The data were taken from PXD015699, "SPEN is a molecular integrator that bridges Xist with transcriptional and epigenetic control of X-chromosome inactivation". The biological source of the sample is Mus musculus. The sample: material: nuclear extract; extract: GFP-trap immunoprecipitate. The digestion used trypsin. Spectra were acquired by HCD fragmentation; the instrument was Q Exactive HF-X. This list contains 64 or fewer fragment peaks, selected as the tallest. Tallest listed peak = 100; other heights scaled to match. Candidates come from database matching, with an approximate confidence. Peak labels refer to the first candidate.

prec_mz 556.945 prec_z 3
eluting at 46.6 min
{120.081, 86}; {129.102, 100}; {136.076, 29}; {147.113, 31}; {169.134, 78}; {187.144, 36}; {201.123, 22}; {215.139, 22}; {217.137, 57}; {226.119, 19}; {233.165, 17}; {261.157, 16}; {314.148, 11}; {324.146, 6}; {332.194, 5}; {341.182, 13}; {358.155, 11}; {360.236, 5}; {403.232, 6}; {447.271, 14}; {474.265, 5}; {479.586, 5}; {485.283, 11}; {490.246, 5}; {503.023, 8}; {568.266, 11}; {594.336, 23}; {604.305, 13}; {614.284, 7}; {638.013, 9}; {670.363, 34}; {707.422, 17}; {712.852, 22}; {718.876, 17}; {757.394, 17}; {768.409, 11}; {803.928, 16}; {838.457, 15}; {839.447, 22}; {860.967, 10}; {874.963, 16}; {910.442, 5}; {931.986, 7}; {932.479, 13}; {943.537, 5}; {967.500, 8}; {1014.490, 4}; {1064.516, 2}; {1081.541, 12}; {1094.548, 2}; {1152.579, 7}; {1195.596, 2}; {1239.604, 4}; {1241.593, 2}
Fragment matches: Imm-F = 120.081; y1-H2O = 129.102; y1 = 147.113; a2 = 217.137; y3 = 360.236; y4 = 447.271; y5 = 594.336; y6 = 707.422; y14++ = 712.852; y7 = 838.457; y8 = 967.500; y9-NH3 = 1064.516; y9 = 1081.541; y10 = 1152.579; y11 = 1239.604
ID: IMGGASANEMLFSGRK
Chance of being right: 99%
Monoisotopic mass: 1667.8123 Da | Matched intensity: 42% | Cleavages seen: 11 of 15 | From protein: Chromodomain Y-like protein (Cdyl, Q9WTK2) | Protein positions: 488-503 | Precursor neutral mass: 1667.813 Da